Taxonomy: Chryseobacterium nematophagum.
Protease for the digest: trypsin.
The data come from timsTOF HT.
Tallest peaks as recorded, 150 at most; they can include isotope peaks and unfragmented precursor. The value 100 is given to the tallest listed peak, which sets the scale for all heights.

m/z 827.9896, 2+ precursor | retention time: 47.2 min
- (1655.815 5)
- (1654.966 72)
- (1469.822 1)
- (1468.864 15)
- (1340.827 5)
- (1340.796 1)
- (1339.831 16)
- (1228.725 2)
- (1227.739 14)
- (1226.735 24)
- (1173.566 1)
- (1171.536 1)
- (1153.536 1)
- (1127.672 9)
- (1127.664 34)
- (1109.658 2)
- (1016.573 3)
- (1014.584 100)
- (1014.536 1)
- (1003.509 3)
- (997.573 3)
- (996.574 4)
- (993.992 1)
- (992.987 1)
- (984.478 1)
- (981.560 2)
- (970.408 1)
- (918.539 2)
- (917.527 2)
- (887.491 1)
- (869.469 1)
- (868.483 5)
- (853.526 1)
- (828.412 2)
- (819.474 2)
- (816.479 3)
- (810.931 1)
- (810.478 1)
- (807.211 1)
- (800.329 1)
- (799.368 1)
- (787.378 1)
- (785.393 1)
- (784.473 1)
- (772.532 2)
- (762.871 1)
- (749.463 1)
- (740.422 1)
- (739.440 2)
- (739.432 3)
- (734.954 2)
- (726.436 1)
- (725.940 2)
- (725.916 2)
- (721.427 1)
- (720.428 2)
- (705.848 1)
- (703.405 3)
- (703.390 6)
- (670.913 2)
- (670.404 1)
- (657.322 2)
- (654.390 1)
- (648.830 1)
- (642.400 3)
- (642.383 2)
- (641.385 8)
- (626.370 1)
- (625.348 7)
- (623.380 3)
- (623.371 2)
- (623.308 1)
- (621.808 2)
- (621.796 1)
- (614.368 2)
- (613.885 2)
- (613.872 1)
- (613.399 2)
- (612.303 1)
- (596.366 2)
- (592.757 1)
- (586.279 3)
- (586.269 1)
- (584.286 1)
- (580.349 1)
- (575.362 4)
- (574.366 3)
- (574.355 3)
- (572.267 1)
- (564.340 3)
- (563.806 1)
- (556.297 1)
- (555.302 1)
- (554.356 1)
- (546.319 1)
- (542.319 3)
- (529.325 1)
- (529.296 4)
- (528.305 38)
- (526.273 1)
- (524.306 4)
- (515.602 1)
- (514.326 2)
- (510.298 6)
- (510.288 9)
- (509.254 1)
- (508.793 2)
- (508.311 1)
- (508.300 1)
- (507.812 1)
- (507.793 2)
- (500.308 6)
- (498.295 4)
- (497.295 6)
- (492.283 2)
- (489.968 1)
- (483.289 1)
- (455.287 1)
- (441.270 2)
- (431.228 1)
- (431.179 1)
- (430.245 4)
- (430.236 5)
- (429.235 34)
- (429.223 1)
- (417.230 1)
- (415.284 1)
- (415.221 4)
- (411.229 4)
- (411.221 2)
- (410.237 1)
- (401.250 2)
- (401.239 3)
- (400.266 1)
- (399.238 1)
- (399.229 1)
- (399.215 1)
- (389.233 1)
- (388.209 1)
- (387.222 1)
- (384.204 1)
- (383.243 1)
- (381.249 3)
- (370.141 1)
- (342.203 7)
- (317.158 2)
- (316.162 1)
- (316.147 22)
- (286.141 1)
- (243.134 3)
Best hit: SVEIVLPTLEGKLEK
Probability correct: 99%
Elemental formula: C75H131N17O24
Calculated monoisotopic mass: 1653.9553 Da
Precursor mass error: +5.7 ppm
Bond coverage: 11 of 14
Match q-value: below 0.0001
Precursor neutral mass: 1653.965 Da
Residues whose order the peaks leave open: G11-K12, L13-K15
Assigned peaks:
mz,ion
243.134,internal-EI
316.147,b3
342.203,internal-VEI
389.233,y3
401.239,a4
411.221,b4-H2O
429.235,b4
430.236,b4 iso1
441.270,internal-VEIV
455.287,internal-EIVL
500.308,y4-NH3
507.793,y9(2+)
510.288,b5-H2O
528.305,b5
564.340,y10(2+)
574.355,y5
613.872,y11(2+)
614.368,y11(2+) iso1
623.380,b6-H2O
625.348,b12-NH3(2+)
641.385,b6
642.383,b6 iso1
670.404,y12(2+)
703.405,y6
720.428,b7-H2O
721.427,b7-H2O iso1
725.940,y13-H2O(2+)
726.436,y13-H2O(2+) iso1
784.473,y14(2+)
816.479,y7
819.474,precursor-NH3(2+)
917.527,y8
996.574,y9-H2O
997.573,y9-H2O iso1
1014.584,y9
1109.658,y10-H2O
1127.664,y10
1226.735,y11
1227.739,y11 iso1
1339.831,y12
1340.827,y12 iso1
1468.864,y13
1654.966,precursor